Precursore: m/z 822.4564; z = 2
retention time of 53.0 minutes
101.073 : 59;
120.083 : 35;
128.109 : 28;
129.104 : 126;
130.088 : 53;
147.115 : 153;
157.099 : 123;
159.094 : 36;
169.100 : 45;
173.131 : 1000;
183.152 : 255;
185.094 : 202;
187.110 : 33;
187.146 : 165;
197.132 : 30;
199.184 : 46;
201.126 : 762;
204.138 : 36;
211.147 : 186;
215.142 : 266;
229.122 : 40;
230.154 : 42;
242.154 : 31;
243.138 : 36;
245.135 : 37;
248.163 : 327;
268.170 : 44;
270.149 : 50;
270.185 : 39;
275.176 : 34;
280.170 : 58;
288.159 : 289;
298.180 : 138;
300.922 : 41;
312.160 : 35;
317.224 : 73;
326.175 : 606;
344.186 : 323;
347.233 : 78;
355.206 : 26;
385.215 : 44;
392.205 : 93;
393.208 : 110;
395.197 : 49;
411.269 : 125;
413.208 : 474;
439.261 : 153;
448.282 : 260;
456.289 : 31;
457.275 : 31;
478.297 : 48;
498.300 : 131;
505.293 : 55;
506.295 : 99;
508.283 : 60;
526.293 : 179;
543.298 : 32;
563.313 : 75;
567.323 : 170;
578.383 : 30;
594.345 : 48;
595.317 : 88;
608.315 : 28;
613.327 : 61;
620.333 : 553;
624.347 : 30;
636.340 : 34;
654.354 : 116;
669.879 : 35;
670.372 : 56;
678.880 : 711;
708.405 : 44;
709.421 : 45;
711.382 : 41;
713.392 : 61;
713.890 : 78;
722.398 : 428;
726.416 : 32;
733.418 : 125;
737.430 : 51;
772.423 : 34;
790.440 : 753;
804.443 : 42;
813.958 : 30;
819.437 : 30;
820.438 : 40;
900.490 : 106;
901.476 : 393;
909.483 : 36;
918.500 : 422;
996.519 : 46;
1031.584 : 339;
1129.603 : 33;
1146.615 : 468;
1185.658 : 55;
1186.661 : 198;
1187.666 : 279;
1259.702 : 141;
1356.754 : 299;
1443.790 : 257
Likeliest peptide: TVSPLDIQGIGDTVTK
Chance of being right: 0.99
Also possible: none
Modifications: none; Formula: C71H122N18O26; Calculated monoisotopic mass: 1642.8778 Da; Intensity explained: 77%; Protein: Alpha-ketoacid dehydrogenase subunit beta (C122C_2001, A0A9Q3SY92); Position in protein: 238-253; Protein's organism: Leuconostoc gasicomitatum; Order not shown by the fragments: T1-V2
Interpreted peaks: 147.115 is y(1), 248.163 is y(2), 347.233 is y(3), 448.282 is y(4), 563.313 is y(5), 620.333 is y(6), 733.418 is y(7), 790.440 is y(8), 918.500 is y(9), 1031.584 is y(10), 1146.615 is y(11), 1259.702 is y(12), 1356.754 is y(13), 678.880 is y(13)²⁺, 1443.790 is y(14), 722.398 is y(14)²⁺, 201.126 is b(2), 288.159 is b(3), 385.215 is b(4), 498.300 is b(5), 613.327 is b(6), 726.416 is b(7), 129.104 is y(1)-H2O, 130.088 is y(1)-NH3, 230.154 is y(2)-H2O, 772.423 is y(8)-H2O, 900.490 is y(9)-H2O, 901.476 is y(9)-NH3, 669.879 is y(13)-H2O²⁺, 670.372 is y(13)-NH3²⁺, 713.392 is y(14)-H2O²⁺, 713.890 is y(14)-NH3²⁺, 270.149 is b(3)-H2O, 595.317 is b(6)-H2O, 708.405 is b(7)-H2O, 173.131 is a(2), 157.099 is SP-CO internal, 169.100 is VS-H2O internal, 183.152 is PL-CO internal, 185.094 is SP internal, 187.110 is VS internal, 211.147 is PL internal, 229.122 is LD internal, 242.154 is IQ internal, 280.170 is SPL-H2O internal, 298.180 is SPL internal, 326.175 is PLD internal, 413.208 is SPLD internal, 439.261 is PLDI internal, 567.323 is PLDIQ internal, 624.347 is PLDIQG internal, 101.073 is immonium Q
Probable second peptide in the scan: TLEIPAVVGSEVATQK/2 at m/z 821.47, with 215.142 is b(2), 275.176 is y(2), 344.186 is b(3), 457.275 is b(4), 819.437 is y(8), 1185.658 is y(12)

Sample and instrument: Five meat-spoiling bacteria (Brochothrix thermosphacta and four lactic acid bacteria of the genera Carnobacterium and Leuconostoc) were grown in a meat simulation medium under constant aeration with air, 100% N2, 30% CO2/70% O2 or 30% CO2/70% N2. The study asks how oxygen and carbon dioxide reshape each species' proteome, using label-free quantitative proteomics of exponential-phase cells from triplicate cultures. Proteolysis was carried out with trypsin. Measured on Q Exactive HF-X (HCD).